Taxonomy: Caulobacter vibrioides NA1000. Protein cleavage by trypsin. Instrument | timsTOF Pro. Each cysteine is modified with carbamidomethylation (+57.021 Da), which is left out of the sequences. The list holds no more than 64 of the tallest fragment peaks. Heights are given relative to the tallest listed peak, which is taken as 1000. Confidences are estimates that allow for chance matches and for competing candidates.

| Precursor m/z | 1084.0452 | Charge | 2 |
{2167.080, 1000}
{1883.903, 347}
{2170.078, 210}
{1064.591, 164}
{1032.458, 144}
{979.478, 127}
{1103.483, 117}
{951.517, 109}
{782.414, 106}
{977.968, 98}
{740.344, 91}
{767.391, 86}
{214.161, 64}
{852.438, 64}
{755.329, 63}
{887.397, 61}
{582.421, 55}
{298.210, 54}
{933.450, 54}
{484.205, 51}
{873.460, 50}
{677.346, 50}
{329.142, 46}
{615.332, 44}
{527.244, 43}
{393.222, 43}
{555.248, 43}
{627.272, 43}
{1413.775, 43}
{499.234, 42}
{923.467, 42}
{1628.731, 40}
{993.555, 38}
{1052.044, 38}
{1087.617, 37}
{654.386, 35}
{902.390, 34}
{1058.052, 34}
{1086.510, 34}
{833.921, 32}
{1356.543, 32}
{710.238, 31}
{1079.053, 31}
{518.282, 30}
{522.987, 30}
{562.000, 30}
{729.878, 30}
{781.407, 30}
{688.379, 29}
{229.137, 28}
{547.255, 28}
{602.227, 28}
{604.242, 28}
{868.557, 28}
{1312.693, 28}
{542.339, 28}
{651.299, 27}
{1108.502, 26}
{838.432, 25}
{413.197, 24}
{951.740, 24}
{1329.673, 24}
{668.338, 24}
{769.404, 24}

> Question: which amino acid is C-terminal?
Arginine, i.e. R.

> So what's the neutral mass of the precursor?
2166.076 Da, which is the difference m/z − 1.00728 multiplied by 2.

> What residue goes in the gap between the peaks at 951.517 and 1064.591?
Delta = 113.074; match: leucine or isoleucine (L/I) (residue mass 113.084).

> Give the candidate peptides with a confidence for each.
1. LVAPEQEALIAEYEAM[+15.9949]FAR, firm

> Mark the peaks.
393.222 [y3] | 484.205 [internal PEQE] | 740.344 [y6] | 767.391 [b7] | 838.432 [b8] | 933.450 [y16-H2O^2] | 951.517 [b9] | 977.968 [y17^2] | 1032.458 [y8] | 1052.044 [parent-CH4SO^2] | 1064.591 [b10] | 1103.483 [y9] | 1329.673 [y11] | 1883.903 [y16] | 2167.080 [parent]

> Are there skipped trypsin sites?
None.

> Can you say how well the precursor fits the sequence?
Calculation gives m/z 1084.0406, hence an error of +4.2 ppm.